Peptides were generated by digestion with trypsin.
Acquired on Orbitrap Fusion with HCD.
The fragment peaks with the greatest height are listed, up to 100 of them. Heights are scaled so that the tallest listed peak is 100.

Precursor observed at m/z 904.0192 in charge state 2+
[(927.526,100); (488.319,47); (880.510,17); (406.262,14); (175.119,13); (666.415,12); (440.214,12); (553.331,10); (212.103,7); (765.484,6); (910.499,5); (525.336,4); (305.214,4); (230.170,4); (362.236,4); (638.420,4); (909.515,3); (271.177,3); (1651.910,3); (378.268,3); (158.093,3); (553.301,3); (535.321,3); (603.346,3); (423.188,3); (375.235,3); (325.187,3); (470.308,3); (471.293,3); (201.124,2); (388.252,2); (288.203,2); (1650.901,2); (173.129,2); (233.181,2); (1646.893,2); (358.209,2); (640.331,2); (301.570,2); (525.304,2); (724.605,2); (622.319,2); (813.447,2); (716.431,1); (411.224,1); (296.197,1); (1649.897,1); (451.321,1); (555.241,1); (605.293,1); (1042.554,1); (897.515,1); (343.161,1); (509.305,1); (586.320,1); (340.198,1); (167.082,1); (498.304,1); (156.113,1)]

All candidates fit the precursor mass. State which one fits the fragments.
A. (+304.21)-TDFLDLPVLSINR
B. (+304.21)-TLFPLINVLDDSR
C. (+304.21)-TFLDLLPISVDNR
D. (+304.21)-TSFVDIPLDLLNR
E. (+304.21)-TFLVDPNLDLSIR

Candidate E: (+304.21)-TFLVDPNLDLSIR.

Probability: 0.99
Assigned peaks: y1-NH3 at 158.093, int(LS-CO) at 173.129, y1 at 175.119, int(LS) at 201.124, int(PN) at 212.103, y2-NH3 at 271.177, y2 at 288.203, intact tag at 305.214, int(PNL) at 325.187, int(NLD) at 343.161, y3-NH3 at 358.209, y3 at 375.235, a1 at 378.268, b1 at 406.262, int(DPNL) at 440.214, y4-H2O at 470.308, y4-NH3 at 471.293, y4 at 488.319, a2 at 525.336, b2-H2O at 535.321, int(PNLDL) at 553.301, b2 at 553.331, y5-NH3 at 586.320, y5 at 603.346, a3 at 638.420, int(PNLDLS) at 640.331, b3 at 666.415, y6 at 716.431, b4 at 765.484, y7-NH3 at 813.447, b5 at 880.510, y8-H2O at 909.515, y8-NH3 at 910.499, y8 at 927.526, y9 at 1042.554